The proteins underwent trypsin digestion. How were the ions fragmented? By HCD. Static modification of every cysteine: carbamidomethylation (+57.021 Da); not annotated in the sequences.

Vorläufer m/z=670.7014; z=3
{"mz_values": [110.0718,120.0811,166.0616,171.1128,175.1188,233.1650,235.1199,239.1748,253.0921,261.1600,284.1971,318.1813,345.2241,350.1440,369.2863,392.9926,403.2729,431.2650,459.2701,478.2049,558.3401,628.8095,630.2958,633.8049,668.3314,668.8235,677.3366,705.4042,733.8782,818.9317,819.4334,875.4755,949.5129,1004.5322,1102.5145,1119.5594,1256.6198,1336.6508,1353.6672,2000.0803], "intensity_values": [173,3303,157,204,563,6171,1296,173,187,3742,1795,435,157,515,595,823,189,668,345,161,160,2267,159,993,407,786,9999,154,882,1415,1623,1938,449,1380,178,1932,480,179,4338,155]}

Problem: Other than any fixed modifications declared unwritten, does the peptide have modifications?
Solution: No reportable modification.

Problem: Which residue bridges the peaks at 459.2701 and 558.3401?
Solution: That is a gap of 99.0700, so it matches valine (V) (residue mass 99.0684).

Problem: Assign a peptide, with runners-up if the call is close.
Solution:
* IFIGLIPHDQGNFVNGIR | 0.99

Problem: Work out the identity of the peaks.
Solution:
m/z 175.12: y1 +R
m/z 345.22: y3 +GI
m/z 459.27: y4 +N
m/z 558.34: y5 +V
m/z 705.40: y6 +F
m/z 1004.53: y9 +QGN
m/z 1119.56: y10 +D
m/z 1256.62: y11 +H
m/z 628.81: y11++
m/z 1353.67: y12 +P
m/z 677.34: y12++
m/z 733.88: y13++ +I
m/z 818.93: y15++ +GL
m/z 875.48: y16++ +I
m/z 261.16: b2 +IF
m/z 431.27: b4 +IG
m/z 1336.65: y12-NH3
m/z 668.33: y12-H2O++
m/z 668.82: y12-NH3++
m/z 233.17: a2
m/z 403.27: a4
m/z 171.11: int(IG)
m/z 235.12: int(PH)
m/z 253.09: int(HD)
m/z 284.20: int(IGL)
m/z 318.18: int(FIG)
m/z 350.14: int(PHD)
m/z 478.20: int(PHDQ)
m/z 110.07: H immonium
m/z 120.08: F immonium
m/z 819.43: y15++ M+1

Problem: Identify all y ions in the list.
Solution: y1, y3, y4, y5, y6, y9, y10, y11, y12, y13, y15 and y16.

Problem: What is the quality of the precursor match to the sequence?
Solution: Theory gives m/z 670.7022; the error is then -1.1 ppm.